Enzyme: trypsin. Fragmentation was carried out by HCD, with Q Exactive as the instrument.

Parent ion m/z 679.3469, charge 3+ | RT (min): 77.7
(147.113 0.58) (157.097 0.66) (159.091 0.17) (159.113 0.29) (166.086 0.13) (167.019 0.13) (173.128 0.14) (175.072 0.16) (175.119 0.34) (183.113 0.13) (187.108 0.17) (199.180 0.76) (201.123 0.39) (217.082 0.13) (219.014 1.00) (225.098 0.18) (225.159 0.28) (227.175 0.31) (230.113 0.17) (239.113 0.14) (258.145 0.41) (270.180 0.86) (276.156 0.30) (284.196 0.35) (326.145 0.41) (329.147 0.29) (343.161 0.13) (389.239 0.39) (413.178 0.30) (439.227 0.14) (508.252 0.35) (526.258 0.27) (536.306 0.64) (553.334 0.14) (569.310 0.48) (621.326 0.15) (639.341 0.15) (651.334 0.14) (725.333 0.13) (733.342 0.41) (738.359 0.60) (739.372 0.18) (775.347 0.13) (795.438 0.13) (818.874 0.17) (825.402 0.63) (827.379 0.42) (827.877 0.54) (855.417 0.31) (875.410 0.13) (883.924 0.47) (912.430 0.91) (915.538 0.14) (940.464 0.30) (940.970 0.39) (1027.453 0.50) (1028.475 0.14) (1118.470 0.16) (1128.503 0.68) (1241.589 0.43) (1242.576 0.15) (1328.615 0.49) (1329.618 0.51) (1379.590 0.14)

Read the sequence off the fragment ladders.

At charge 3+, a precursor m/z of 679.3469 gives a neutral mass of 2035.019 Da.

y series, C-terminal residue first, counted from water plus a proton (19.018):
y1 147.113: +128.095 = K
y2 276.156: +129.043 = E
y3 389.239: +113.083 = L/I
y4 536.306: +147.067 = F
y5 651.334: +115.028 = D
y6 738.359: +87.025 = S
y7 825.402: +87.043 = S
y8 912.430: +87.028 = S
y9 1027.453: +115.023 = D
y10 1128.503: +101.050 = T
y11 1241.589: +113.086 = L/I
y12 1328.615: +87.026 = S
The last y ion falls 707.41 short of MH+, which corresponds to a gap, left open

b ions in order from the N-terminus, measured from a proton (1.007):
b? 157.097: +156.090 = perhaps R, or G + V (order unknown)
b? 270.180: +113.083 = L/I
b? 795.438: +525.258 = a gap, left open

Across the two ladders, b 270.180 to the complement of y 1328.615: 438.24 = a gap, left open

What the steps support is (156.090 Da)L(438.24 Da)SLTDSSSDFLEK; they leave the rest open. L is written for L/I.

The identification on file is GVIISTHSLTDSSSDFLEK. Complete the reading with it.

The gap of 156.090 is GV, calculated 156.090.
The gap of 438.24 is ISTH, calculated 438.223.
Total: 2035.011 Da calculated, 2035.019 Da from the precursor.

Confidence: very strong, 99%
Identified fragments:
* 147.113 = y1
* 276.156 = y2
* 389.239 = y3
* 536.306 = y4
* 651.334 = y5
* 738.359 = y6
* 825.402 = y7
* 912.430 = y8
* 1027.453 = y9
* 1128.503 = y10
* 1241.589 = y11
* 1328.615 = y12
* 733.342 = y13(2+)
* 827.379 = y15(2+)
* 883.924 = y16(2+)
* 940.464 = y17(2+)
* 157.097 = b2
* 270.180 = b3
* 795.438 = b8
* 258.145 = y2-H2O
* 775.347 = y14-NH3(2+)
* 818.874 = y15-NH3(2+)
* 875.410 = y16-NH3(2+)
* 553.334 = b6-H2O
* 173.128 = int(IS-CO)
* 175.072 = int(SS)
* 183.113 = int(IS-H2O)
* 199.180 = int(II-CO)
* 201.123 = int(IS)
* 217.082 = int(TD)
* 225.098 = int(HS)
* 227.175 = int(II)
* 239.113 = int(TH)
* 326.145 = int(STH)
* 413.178 = int(STHS)
* 439.227 = int(ISTH)
* 827.877 = y15(2+) M+1
* 940.970 = y17(2+) M+1
* 1329.618 = y12 M+1